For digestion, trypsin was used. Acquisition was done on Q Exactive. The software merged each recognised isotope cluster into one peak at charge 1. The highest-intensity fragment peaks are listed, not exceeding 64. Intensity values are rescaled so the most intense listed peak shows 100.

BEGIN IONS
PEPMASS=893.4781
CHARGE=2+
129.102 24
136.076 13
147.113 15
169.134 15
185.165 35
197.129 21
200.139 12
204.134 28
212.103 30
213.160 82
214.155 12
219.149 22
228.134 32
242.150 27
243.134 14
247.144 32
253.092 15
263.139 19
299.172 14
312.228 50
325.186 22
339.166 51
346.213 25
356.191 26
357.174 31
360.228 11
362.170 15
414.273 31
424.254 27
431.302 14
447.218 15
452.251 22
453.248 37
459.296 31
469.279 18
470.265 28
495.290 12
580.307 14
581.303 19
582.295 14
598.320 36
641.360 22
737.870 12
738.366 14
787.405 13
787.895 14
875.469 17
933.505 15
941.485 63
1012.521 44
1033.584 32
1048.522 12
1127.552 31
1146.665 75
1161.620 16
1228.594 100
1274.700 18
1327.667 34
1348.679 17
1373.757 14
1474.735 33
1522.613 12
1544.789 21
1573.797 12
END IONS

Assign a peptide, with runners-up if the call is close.
LVVFVTDAPFHLAGDGK
Estimated confidence: 0.99

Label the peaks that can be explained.
y1-H2O = 129.102, y1 = 147.113, a2 = 185.165, y2 = 204.134, b2 = 213.160, internal LAG = 242.150, b3 = 312.228, internal VVF = 346.213, internal LAGD = 357.174, a4 = 431.302, y5 = 447.218, b4 = 459.296, y14^2+ = 737.870, y14^2+ iso1 = 738.366, y15^2+ = 787.405, y9 = 941.485, y10 = 1012.521, y11 = 1127.552, y12 = 1228.594, y13 = 1327.667, y14 = 1474.735, y15 = 1573.797

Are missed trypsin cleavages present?
No site was missed.

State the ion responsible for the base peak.
Ion: y12. m/z: 1228.594. Corresponds to the last 12 residues (TDAPFHLAGDGK), charge 1+.

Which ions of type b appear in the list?
b2, b3 and b4.